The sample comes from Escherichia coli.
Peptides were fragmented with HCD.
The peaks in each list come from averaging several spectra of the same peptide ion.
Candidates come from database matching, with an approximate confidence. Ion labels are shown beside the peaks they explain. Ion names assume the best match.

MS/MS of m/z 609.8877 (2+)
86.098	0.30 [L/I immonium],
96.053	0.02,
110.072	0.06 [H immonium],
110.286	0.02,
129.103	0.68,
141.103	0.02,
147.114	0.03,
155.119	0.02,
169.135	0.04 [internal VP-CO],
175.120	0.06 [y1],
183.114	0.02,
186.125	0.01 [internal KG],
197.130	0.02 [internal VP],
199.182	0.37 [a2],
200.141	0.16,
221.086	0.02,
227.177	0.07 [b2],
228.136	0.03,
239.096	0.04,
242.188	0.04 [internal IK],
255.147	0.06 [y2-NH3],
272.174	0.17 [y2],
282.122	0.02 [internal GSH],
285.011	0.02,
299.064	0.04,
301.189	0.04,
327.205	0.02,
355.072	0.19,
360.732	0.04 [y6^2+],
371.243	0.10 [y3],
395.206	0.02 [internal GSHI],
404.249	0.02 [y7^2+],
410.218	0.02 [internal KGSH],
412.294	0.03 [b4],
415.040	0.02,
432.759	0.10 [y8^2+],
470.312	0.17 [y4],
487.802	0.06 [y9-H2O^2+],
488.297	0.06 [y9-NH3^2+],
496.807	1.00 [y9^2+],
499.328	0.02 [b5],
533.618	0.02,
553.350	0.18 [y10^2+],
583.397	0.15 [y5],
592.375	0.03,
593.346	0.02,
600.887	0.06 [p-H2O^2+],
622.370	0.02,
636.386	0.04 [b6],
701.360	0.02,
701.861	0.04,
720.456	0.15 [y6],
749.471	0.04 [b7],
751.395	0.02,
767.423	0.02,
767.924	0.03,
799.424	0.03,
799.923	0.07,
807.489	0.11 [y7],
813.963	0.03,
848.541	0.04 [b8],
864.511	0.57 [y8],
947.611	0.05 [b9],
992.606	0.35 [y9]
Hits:
1) LIKGSHIVVPR - confident
Modifications: none
Molecular formula: C56H99N17O13
Calculated mass: 1217.7608 Da
Matched intensity: 73%
Protein match: Aerobic glycerol-3-phosphate dehydrogenase (glpD, P13035)
Position in protein: 228-238
Organism: Escherichia coli